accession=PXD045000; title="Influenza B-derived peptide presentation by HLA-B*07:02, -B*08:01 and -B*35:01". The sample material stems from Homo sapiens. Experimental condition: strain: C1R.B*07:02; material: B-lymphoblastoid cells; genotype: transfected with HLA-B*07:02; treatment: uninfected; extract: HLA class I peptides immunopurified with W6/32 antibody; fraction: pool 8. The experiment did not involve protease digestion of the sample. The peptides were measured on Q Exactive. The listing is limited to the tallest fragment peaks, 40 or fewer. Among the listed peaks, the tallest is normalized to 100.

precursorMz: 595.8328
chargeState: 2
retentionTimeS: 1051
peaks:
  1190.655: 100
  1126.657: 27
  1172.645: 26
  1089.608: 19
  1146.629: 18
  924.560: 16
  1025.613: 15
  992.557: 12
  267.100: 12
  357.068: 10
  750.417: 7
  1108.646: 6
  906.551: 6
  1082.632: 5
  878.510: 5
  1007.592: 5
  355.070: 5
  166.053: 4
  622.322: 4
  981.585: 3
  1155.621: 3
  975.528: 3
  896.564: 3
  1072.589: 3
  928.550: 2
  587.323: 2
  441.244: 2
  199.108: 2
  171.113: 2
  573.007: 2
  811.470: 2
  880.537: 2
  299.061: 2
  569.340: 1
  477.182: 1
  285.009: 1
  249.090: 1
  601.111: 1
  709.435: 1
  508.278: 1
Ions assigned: 166.053: y1+ +M[+15.9949] | 267.100: y2+ +T | 508.278: y4+ +KI | 622.322: y5+ +N | 750.417: y6+ +K | 878.510: y7+ +K | 992.557: y8+ +N | 1089.608: y9+ +P | 199.108: b2+ +TP | 441.244: b4+ +NK | 569.340: b5+ +K | 811.470: b7+ +NK | 924.560: b8+ +I | 1025.613: b9+ +T | 249.090: y2-H2O+ | 928.550: y8-CH4SO+ | 975.528: y8-NH3+ | 1072.589: y9-NH3+ | 906.551: b8-H2O+ | 1007.592: b9-H2O+ | 171.113: a2+ | 896.564: a8+ | 587.323: precursor-NH3++ | 1190.655: precursor+
Potential peptides: {"TPNKKNKITM[+15.9949]": "99%"}
Modifications: oxidation on M10
Monoisotopic mass: 1189.6489 Da
Mass error: +1.8 ppm
Protein's organism: Homo sapiens
Observed mass: 1189.651 Da